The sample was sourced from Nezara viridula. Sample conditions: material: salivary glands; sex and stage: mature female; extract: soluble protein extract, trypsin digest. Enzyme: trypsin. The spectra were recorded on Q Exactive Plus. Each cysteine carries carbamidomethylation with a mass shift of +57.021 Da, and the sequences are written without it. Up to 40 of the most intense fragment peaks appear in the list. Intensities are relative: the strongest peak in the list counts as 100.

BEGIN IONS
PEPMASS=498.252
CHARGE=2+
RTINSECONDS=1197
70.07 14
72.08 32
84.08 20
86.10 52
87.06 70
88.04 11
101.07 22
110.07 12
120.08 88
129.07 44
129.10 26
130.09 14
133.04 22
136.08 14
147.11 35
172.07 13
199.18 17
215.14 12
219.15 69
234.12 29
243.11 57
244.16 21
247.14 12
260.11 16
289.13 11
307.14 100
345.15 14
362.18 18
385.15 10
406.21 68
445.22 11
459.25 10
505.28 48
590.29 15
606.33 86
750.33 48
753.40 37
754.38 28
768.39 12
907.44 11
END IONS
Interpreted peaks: 147.11 y1, 307.14 y2, 406.21 y3, 505.28 y4, 606.33 y5, 753.40 y6, 129.07 b2, 243.11 b3, 590.29 b6, 129.10 y1-H2O, 130.09 y1-NH3, 289.13 y2-H2O, 907.44 y8-NH3, 101.07 a2, 172.07 int GN, 260.11 int VC, 72.08 imm. V, 84.08 imm. K-NH3, 87.06 imm. N, 120.08 imm. F, 133.04 imm. C(cam)
Top candidate: AGNFTVVCK (prob. 0.99)
Modified residues: only the fixed ones
Calculated monoisotopic mass: 994.4906 Da
Bond coverage: 7 of 8
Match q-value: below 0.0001
Observed mass: 994.489 Da
Order not shown by the fragments: A1-G2